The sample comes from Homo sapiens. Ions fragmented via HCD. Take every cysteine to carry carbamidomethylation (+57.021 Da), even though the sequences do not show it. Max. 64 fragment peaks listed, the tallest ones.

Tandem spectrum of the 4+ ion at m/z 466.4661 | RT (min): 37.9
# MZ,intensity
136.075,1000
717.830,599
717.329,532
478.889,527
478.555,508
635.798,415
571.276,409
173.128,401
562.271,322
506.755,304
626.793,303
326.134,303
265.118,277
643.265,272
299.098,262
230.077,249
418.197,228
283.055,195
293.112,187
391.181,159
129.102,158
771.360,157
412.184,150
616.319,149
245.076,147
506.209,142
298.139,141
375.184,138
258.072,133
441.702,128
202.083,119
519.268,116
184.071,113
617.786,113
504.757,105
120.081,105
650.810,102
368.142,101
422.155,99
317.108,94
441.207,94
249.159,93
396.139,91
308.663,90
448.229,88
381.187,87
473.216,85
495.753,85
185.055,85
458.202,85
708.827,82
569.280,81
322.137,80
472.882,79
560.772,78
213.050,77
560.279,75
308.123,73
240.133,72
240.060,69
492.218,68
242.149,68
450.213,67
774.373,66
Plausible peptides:
- NDSIYEELQKHDKED	0.99
Mods: none
Precursor error: +1.2 ppm
Intensity explained: 66%
Bond coverage: 11 of 14
Stretches of unproven order: N1-D2, K13-D15
Ions assigned:
- 136.075: Imm-Y
- 717.830: y11(2+) M+1
- 717.329: y11(2+)
- 478.889: y11(3+) M+1
- 478.555: y11(3+)
- 635.798: y10(2+)
- 571.276: y9(2+)
- 562.271: y9-H2O(2+)
- 506.755: y8(2+)
- 626.793: y10-H2O(2+)
- 265.118: internal-YE-CO
- 643.265: y5
- 299.098: b3-H2O
- 230.077: b2
- 293.112: internal-YE
- 391.181: y3
- 771.360: y6
- 412.184: b4-H2O
- 245.076: y2-H2O
- 506.209: y4
- 441.702: y7-NH3(2+)
- 202.083: a2
- 422.155: internal-YEE
- 317.108: b3
- 441.207: y7-H2O(2+)
- 381.187: y9(3+)
- 322.137: y5(2+)
- 213.050: b2-NH3
- 242.149: internal-LQ
- 450.213: y7(2+)